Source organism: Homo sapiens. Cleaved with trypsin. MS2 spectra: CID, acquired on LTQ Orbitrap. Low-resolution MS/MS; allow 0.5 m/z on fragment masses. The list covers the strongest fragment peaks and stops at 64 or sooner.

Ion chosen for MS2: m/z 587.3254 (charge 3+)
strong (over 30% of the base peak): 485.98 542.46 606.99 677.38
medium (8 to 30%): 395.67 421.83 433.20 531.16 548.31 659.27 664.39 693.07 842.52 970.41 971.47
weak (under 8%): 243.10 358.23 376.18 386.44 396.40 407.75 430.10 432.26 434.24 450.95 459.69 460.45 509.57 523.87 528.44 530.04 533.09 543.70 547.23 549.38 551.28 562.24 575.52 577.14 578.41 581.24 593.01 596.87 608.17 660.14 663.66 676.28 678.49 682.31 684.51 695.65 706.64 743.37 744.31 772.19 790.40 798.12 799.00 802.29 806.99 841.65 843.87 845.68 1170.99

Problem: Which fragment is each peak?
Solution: 376.18 [y1], 433.20 [y2], 548.31 [y3], 677.38 [y4], 790.40 [y5], 395.67 [y5(2+)], 743.37 [b5], 842.52 [b6], 421.83 [b6(2+)], 970.41 [b7], 485.98 [b7(2+)], 542.46 [b8(2+)], 606.99 [b9(2+)], 664.39 [b10(2+)], 693.07 [b11(2+)], 358.23 [y1-H2O], 659.27 [y4-H2O], 531.16 [b3 or y3-NH3], 434.24 [y2+i], 549.38 [y3+i], 660.14 [y4-H2O+i], 678.49 [y4+i], 744.31 [b5+i], 971.47 [b7+i]

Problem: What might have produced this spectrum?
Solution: (+229.16)-MVAPDVQIEDGK(+229.16)
Confidence: confident, 99%

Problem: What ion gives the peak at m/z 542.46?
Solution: The ion at m/z 542.46 is b8(2+), corresponding to the first 8 residues (MVAPDVQI), charge 2+.

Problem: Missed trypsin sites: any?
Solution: The peptide contains none.

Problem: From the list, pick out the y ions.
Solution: y1, y2, y3, y4 and y5.